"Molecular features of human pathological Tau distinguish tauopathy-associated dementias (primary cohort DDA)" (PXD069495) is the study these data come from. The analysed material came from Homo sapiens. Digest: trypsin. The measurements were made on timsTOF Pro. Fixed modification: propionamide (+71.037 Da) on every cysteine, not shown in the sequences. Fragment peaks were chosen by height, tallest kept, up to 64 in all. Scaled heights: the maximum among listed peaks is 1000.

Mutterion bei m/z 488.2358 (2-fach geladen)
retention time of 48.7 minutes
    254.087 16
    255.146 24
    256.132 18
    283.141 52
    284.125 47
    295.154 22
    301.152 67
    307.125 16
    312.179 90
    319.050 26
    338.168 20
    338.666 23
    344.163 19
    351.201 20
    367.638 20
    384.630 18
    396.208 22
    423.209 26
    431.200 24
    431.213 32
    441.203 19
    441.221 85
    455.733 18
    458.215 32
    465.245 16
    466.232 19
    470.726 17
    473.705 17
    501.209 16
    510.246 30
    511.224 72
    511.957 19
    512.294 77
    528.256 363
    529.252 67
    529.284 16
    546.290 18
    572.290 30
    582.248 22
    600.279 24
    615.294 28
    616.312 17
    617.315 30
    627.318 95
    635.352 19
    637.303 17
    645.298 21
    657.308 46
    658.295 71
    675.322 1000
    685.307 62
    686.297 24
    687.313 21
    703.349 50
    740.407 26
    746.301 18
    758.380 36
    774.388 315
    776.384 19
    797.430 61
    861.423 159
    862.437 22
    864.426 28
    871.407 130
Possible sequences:
* NSVFSEHR [confident, 99%]
Formula: C41H62N14O14; Monoisotopic mass: 974.4570 Da; Explained intensity: 65%; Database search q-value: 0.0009; Measured neutral mass: 974.457 Da
Assignments: 283.141 -> b3-H2O; 284.125 -> b3-NH3; 295.154 -> y2-NH3; 301.152 -> b3; 312.179 -> y2; 338.168 -> y5²⁺; 423.209 -> y3-H2O; 431.200 -> b4-NH3; 431.213 -> y7²⁺; 441.221 -> y3; 501.209 -> int FSEH; 510.246 -> y4-H2O; 511.224 -> y4-NH3; 528.256 -> y4; 657.308 -> y5-H2O; 658.295 -> y5-NH3; 675.322 -> y5; 774.388 -> y6; 861.423 -> y7